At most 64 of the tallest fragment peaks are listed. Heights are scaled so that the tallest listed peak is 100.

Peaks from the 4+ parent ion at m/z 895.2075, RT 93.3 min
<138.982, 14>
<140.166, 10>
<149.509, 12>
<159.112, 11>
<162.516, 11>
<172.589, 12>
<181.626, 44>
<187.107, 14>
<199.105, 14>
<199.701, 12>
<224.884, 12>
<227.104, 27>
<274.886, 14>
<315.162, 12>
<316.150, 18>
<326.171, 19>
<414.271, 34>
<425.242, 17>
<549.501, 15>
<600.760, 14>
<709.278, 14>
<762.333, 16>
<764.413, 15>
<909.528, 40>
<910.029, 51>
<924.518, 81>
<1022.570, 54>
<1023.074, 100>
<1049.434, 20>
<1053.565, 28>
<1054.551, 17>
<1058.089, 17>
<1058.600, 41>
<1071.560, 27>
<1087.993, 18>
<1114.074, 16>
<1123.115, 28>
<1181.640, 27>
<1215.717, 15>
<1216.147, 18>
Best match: SSDSGSTSPTAAVSVEAPEPVEVIVKEPPQSTPAVK
Confidence: 0.90
Molecular formula: C154H253N39O58; Monoisotopic mass: 3576.8047 Da; Matched intensity: 59%; Bond coverage: 9 of 35; Measured neutral mass: 3576.801 Da; Order not shown by the fragments: S1-A12, V13-E16, P18-E19, P20-V25, P28-T32, A34-K36
Annotation: 159.11 = y3²⁺; 316.15 = int SVE; 326.17 = int EPV; 414.27 = y4; 425.24 = int PVEV; 909.53 = y17²⁺; 910.03 = y17²⁺+i; 924.52 = y9; 1022.57 = y19²⁺; 1023.07 = y19²⁺+i; 1049.43 = b12; 1053.57 = y10; 1058.09 = y20²⁺; 1058.60 = y20²⁺+i; 1114.07 = y21-NH3²⁺; 1181.64 = y11

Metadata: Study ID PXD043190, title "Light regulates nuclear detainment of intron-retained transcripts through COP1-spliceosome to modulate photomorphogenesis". The sample was sourced from Arabidopsis thaliana. For digestion, trypsin was used. Note that the data were acquired on Orbitrap Fusion with HCD fragmentation.